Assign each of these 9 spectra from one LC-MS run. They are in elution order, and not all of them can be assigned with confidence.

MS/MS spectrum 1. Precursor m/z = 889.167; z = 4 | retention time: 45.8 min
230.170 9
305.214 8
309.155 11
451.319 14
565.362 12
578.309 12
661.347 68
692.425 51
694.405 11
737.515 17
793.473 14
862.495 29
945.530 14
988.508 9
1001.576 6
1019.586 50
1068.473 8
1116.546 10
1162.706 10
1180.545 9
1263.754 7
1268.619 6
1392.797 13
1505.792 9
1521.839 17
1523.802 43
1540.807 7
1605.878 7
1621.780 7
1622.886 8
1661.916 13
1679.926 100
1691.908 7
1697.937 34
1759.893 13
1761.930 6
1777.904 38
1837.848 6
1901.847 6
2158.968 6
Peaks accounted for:
451.319 y1 +K[TMTpro]
565.362 y2 +N
694.405 y3 +E
862.495 y5 +PA
1268.619 y8 +PQT[Phospho]
1180.545 b7
1901.847 b13
945.530 y6-H3PO4
1116.546 b7-CH4SO
1837.848 b13-CH4SO
305.214 whole tag
Assignment: [TMTpro]-M[Oxidation]QVDQEEPHTEEQQQQPQT[Phospho]PAENK[TMTpro]
Confidence: 90%
Alternative assignments: none in contention
Bonds covered: 7 of 23; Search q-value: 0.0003; Order not shown by the fragments: M1-E7, P8-Q13, P17-T19, P20-A21

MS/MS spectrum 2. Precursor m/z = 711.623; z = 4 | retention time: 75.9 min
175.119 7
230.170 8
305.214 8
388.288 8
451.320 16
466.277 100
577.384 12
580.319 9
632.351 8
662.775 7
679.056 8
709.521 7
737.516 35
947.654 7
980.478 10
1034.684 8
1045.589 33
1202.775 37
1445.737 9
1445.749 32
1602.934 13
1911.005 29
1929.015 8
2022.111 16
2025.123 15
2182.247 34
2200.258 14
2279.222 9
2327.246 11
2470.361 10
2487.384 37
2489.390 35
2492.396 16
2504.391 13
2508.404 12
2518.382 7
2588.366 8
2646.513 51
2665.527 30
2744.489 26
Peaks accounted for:
175.119 y1 +R
466.277 y4 +PPP
737.516 b1 +[TMTpro]-K[TMTpro]
947.654 b3 +PL
1034.684 b4 +S
632.351 y6-H3PO4
1045.589 y10-H3PO4
1445.749 y14-H3PO4
1202.775 b6-H3PO4
1602.934 b10-H3PO4
709.521 a1
305.214 whole tag
Assignment: [TMTpro]-K[TMTpro]PLSVS[Phospho]PSTDGLRSPS[Phospho]PPPR
Confidence: 75%
Alternative assignments: [TMTpro]-K[TMTpro]PLSVS[Phospho]PSTDGLRS[Phospho]PSPPPR (10%); none of these (15%)
The doubt is over which residue is modified.

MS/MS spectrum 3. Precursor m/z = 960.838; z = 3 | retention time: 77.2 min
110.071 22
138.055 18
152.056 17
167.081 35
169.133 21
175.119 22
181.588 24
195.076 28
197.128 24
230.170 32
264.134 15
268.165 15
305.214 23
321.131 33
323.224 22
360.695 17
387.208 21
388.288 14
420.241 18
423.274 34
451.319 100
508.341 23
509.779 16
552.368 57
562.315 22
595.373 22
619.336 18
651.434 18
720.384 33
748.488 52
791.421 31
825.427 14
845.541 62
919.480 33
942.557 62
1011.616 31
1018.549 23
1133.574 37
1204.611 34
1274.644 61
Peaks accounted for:
451.319 y1 +K[TMTpro]
552.368 y2 +T
651.434 y3 +V
748.488 y4 +P
845.541 y5 +P
423.274 y5^2
420.241 b1 +[TMTpro]-D
562.315 b3 +AA
619.336 b4 +G
720.384 b5 +T
791.421 b6 +A
919.480 b7 +Q
1018.549 b8 +V
1133.574 b9 +D
1204.611 b10 +A
1011.616 y7-H3PO4
169.133 int PV-CO
197.128 int PV
268.165 int APV
305.214 whole tag
Assignment: [TMTpro]-DAAGTAQVDAAPVASAAPS[Phospho]PPVTK[TMTpro]
Confidence: 98%
Alternative assignments: none in contention
Bonds covered: 14 of 23; Order not shown by the fragments: A11-S19

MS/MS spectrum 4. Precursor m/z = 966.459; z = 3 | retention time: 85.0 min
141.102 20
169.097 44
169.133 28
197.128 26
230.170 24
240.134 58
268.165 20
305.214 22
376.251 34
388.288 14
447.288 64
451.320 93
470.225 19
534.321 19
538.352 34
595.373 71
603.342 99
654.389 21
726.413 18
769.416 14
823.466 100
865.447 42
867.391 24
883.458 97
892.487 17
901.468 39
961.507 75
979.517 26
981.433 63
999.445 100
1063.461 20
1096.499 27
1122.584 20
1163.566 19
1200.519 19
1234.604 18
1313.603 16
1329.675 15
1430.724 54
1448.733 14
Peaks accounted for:
451.320 y1 +K[TMTpro]
538.352 y2 +S
595.373 y3 +G
726.413 y4 +M
823.466 y5 +P
376.251 b1 +[TMTpro]-A
447.288 b2 +A
534.321 b3 +S
999.445 b7
1096.499 b8 +P
892.487 y6-H3PO4
979.517 y7-H3PO4
603.342 b4-H3PO4
867.391 b6-H2O
901.468 b7-H3PO4
981.433 b7-H2O
141.102 int PA-CO
169.097 int PA
169.133 int PV-CO
197.128 int PV
240.134 int PAA
268.165 int PVA
470.225 int PVASD
305.214 whole tag
Assignment: [TMTpro]-AASS[Phospho]PSNPAALPVASDSS[Phospho]PMGSK[TMTpro]
Confidence: 95%
Alternative assignments: none in contention
Bonds covered: 10 of 22; Order not shown by the fragments: S4-N7, A9-S18

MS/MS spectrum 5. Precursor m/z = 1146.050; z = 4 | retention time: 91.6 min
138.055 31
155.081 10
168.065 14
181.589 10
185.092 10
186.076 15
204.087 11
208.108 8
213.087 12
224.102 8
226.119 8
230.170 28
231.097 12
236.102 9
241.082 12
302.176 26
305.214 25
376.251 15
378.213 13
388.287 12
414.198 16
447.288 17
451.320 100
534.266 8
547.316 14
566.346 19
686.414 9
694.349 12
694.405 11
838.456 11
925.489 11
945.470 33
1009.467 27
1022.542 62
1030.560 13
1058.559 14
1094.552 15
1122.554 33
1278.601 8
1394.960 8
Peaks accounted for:
451.320 y1 +K[TMTpro]
566.346 y2 +D
694.405 y3 +Q
838.456 y5 +GS
925.489 y6 +S
1022.542 y7 +P
547.316 b2 +[TMTpro]-NQ
694.349 b3 +M[Oxidation]
1009.467 b7
1122.554 b8 +I
945.470 b7-CH4SO
1058.559 b8-CH4SO
1278.601 b10-H3PO4
1094.552 a8
155.081 int PG
185.092 int PS
213.087 int TE-H2O
226.119 int QP
231.097 int TE
414.198 int QPST
305.214 whole tag
Assignment: [TMTpro]-NQM[Oxidation]GGSNISS[Phospho]PGLQPSTQLSNLGSTETLEETPSGSQDK[TMTpro]
Confidence: 45%
Alternative assignments: [TMTpro]-NQM[Oxidation]GGSNIS[Phospho]SPGLQPSTQLSNLGSTETLEETPSGSQDK[TMTpro] (10%); [TMTpro]-NQM[Oxidation]GGSNISSPGLQPS[Phospho]TQLSNLGSTETLEETPSGSQDK[TMTpro] (5%); [TMTpro]-NQM[Oxidation]GGSNISSPGLQPSTQLSNLGSTETLEET[Phospho]PSGSQDK[TMTpro] (5%); none of these (35%)
The doubt is over which residue is modified.

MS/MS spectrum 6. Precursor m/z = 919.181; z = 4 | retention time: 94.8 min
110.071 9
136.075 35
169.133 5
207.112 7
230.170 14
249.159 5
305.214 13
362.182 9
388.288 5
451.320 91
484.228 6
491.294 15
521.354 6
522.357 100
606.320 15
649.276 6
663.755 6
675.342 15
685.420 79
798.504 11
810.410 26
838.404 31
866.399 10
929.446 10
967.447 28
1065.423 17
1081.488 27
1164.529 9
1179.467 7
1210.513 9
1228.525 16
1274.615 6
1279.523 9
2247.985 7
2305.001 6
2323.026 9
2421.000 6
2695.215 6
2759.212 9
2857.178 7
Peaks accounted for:
451.320 y1 +K[TMTpro]
522.357 y2 +A
685.420 y3 +Y
798.504 y4 +L
491.294 b1 +[TMTpro]-W
606.320 b2 +D
1065.423 b5 +S[Phospho]YE
1179.467 b6 +N
2421.000 b18
675.342 b3-H3PO4
838.404 b4-H3PO4
967.447 b5-H3PO4
1081.488 b6-H3PO4
1228.525 b7-H3PO4
2323.026 b18-H3PO4
110.071 imm(H)
136.075 imm(Y)
305.214 whole tag
Assignment: [TMTpro]-WDS[Phospho]YENM[Oxidation]SADGEVLHTQGPVDGSLYAK[TMTpro]
Confidence: 90%
Alternative assignments: none in contention
Bonds covered: 9 of 26; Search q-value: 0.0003; Order not shown by the fragments: S3-E5, M7-G18, P19-S23

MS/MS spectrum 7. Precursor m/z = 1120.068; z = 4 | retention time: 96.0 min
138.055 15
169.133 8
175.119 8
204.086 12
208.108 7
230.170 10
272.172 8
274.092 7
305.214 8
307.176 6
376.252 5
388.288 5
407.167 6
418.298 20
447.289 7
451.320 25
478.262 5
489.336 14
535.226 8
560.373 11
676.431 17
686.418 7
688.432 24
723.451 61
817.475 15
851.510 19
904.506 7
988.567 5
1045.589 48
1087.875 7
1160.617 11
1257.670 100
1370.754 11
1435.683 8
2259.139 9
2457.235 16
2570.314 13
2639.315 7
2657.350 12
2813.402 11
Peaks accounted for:
175.119 y1 +R
272.172 y2 +P
723.451 y6
851.510 y7 +Q
988.567 y8 +H
1045.589 y9 +G
418.298 b1 +[TMTpro]-L
489.336 b2 +A
560.373 b3 +A
688.432 b4 +Q
817.475 b5 +E
904.506 b6 +S
1435.683 b11
2259.139 b19
305.214 whole tag
Assignment: [TMTpro]-LAAQESSEAEDVTVDRGPVAQLSSS[Phospho]PVLPNGHQPLLQPR
Confidence: 50%
Alternative assignments: [TMTpro]-LAAQESSEAEDVTVDRGPVAQLSS[Phospho]SPVLPNGHQPLLQPR (15%); [TMTpro]-LAAQESSEAEDVTVDRGPVAQLS[Phospho]SSPVLPNGHQPLLQPR (15%); none of these (20%)
The doubt is over which residue is modified.

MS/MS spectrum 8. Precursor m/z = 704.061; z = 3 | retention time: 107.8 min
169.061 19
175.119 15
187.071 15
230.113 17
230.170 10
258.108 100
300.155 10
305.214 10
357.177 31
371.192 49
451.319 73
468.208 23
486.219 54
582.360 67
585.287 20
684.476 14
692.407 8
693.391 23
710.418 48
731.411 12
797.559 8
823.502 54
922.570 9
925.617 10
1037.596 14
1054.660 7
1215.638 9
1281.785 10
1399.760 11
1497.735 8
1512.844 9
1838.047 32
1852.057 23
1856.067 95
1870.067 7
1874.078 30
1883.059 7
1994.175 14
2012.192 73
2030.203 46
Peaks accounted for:
175.119 y1 +R
684.476 y6
797.559 y7 +I
925.617 y8 +Q
1054.660 y9 +E
1281.785 y11 +LN
1497.735 b11
731.411 b5-H3PO4
1215.638 b9-H3PO4
1399.760 b11-H3PO4
1512.844 b12-H3PO4
305.214 whole tag
Assignment: [TMTpro]-GSRGS[Phospho]LNEQIALVLIR
Confidence: 45%
Alternative assignments: [TMTpro]-GS[Phospho]RGSLNEQIALVLIR (45%)
The doubt is over which residue is modified.

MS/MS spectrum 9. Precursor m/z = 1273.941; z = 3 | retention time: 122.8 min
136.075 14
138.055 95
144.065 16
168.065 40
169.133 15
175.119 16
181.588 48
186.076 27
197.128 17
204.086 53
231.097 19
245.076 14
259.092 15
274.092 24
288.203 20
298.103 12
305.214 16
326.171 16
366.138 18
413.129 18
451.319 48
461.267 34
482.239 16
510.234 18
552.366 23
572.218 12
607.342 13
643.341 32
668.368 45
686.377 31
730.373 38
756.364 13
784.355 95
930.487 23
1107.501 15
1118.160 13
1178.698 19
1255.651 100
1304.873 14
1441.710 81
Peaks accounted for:
175.119 y1 +R
288.203 y2 +L
643.341 y5 +PEE
730.373 y6 +S
930.487 y8 +SL
1255.651 y11 +PVE
1441.710 y13 +GE
784.355 b4
1107.501 b7 +PPE
461.267 b2-H3PO4
686.377 b4-H3PO4
756.364 a4
169.133 int PV-CO
197.128 int PV
231.097 int TE
259.092 int EE
326.171 int EPV
510.234 int PPEW
305.214 whole tag
Assignment: [TMTpro]-SS[Phospho]PQPPEWLTEEEELELGEPVESLSPEELR
Confidence: 80%
Alternative assignments: [TMTpro]-S[Phospho]SPQPPEWLTEEEELELGEPVESLSPEELR (10%)
The doubt is over which residue is modified.

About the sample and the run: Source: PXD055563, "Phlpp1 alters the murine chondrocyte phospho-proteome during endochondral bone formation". Sample species: Mus musculus. Recorded for this sample: material: chondrocytes; extract: phosphopeptide enriched (Fe-NTA); fraction: 04. Protein cleavage by trypsin. The instrument used was Orbitrap Fusion Lumos.